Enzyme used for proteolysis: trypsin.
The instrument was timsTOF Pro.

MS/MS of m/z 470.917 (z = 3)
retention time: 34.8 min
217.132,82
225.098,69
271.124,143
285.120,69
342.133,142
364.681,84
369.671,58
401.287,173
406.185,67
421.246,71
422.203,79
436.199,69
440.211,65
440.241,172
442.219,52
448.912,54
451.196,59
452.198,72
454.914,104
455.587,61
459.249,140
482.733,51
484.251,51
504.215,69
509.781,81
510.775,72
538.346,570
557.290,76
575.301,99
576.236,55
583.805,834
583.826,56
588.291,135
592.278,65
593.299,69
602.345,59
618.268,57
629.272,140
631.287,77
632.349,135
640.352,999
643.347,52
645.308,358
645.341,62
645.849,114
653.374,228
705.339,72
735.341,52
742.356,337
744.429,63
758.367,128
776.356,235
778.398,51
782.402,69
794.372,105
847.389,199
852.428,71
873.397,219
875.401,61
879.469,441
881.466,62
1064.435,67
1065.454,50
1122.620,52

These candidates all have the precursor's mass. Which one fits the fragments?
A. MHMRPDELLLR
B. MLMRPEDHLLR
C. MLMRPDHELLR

B
Per candidate, the matched b and y ions number 2 for A, 9 for B and 6 for C.

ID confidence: 99%
What each peak is:
- y10++, 640.352
- y9++, 583.805
- y4, 538.346
- y7, 879.469
- y5, 653.374
- b7, 873.397
- y3, 401.287
- y7++, 440.241
- int. PED, 342.133
- b6, 758.367
- y9-NH3++, 575.301
- y8-NH3++, 509.781